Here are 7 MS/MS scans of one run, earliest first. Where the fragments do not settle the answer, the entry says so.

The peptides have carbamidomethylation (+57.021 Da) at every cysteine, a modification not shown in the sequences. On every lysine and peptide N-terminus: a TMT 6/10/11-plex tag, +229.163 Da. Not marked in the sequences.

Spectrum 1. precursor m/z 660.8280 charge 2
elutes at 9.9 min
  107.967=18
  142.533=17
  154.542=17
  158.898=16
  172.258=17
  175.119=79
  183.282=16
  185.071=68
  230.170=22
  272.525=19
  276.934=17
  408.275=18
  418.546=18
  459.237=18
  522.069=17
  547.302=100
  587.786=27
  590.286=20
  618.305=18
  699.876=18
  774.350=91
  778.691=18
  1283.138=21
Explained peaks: none
Putative peptide: unknown

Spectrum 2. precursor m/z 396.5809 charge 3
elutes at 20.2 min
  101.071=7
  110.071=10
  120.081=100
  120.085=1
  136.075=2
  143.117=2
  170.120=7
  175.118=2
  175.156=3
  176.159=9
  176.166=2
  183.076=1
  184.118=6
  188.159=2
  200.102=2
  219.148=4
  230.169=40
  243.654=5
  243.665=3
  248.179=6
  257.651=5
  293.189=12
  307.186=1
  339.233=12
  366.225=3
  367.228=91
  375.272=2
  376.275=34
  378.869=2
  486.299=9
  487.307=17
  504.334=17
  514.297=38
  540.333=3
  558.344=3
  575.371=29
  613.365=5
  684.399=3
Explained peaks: none
Putative peptide: no reliable match

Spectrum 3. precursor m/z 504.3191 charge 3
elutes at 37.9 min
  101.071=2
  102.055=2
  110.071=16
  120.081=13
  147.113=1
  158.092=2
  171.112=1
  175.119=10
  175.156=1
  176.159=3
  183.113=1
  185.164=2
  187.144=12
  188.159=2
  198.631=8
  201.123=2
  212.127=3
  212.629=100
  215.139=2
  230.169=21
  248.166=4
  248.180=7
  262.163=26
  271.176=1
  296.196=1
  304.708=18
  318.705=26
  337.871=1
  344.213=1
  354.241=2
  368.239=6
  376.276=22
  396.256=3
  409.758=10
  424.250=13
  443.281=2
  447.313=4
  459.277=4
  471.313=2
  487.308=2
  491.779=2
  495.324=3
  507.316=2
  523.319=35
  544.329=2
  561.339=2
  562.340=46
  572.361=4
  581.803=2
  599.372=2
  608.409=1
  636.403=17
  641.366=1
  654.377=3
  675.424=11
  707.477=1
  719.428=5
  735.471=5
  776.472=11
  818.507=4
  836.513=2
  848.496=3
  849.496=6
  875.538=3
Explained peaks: none
Putative peptide: none found

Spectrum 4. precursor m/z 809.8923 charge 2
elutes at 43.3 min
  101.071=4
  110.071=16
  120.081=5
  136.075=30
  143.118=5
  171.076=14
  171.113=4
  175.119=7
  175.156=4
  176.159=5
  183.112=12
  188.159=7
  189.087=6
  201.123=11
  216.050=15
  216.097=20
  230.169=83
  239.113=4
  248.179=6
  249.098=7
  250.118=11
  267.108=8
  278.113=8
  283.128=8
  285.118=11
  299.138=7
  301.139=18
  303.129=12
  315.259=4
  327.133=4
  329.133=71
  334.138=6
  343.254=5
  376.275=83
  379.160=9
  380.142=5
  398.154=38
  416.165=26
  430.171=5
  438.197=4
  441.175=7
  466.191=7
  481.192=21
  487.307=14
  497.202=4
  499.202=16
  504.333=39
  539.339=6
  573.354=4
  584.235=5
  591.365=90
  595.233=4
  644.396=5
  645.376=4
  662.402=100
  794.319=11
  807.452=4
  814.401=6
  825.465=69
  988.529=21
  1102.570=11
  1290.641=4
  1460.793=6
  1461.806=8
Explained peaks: none
Putative peptide: unidentified

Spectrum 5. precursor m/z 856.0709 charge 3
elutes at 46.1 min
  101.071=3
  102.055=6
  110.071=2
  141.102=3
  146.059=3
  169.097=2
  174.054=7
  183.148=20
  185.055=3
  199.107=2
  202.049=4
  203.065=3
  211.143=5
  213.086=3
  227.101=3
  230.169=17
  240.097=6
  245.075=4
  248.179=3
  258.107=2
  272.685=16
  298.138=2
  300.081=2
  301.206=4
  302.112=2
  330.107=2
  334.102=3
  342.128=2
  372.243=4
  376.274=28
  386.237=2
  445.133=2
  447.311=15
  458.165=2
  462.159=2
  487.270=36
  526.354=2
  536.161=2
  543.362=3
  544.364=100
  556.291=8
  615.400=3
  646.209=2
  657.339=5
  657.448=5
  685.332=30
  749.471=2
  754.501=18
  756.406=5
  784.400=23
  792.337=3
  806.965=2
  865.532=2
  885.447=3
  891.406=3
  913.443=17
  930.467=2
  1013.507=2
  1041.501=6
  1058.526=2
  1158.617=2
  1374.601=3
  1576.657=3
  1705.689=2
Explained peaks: none
Putative peptide: no peptide assigned

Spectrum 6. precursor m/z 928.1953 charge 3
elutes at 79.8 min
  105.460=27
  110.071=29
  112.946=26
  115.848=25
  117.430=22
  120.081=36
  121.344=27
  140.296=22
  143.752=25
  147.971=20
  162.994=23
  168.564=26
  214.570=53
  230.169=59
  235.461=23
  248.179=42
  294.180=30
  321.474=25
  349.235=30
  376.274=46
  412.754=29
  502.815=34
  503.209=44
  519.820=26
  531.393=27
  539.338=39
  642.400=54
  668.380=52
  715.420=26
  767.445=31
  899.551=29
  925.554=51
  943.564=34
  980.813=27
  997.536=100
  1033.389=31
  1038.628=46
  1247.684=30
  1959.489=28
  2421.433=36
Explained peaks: none
Putative peptide: none found

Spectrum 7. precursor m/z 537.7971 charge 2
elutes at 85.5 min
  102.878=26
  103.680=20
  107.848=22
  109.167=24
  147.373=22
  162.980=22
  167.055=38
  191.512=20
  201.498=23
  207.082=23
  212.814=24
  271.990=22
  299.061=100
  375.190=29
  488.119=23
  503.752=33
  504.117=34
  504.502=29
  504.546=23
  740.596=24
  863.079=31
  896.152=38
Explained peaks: none
Putative peptide: no peptide assigned

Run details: Sampled organism(s): Homo sapiens. The study asks what the histone methyltransferase KMT9 does in lung cancer cells. A549 lung adenocarcinoma cells were transfected with control siRNA or siRNA against KMT9alpha (4 replicates each), and proteomes were compared by TMT multiplexing alongside RNA-Seq and functional assays. Cells lysed in RapiGest/HEPES, reduced (DTT), alkylated (iodoacetamide), two-step trypsin digestion, iST desalting, TMT-10plex labelling, high-pH reversed-phase fractionation; nanoLC C18 on Q Exactive Plus, DDA top-10. Digestion of the proteins employed trypsin. Fragmented using HCD.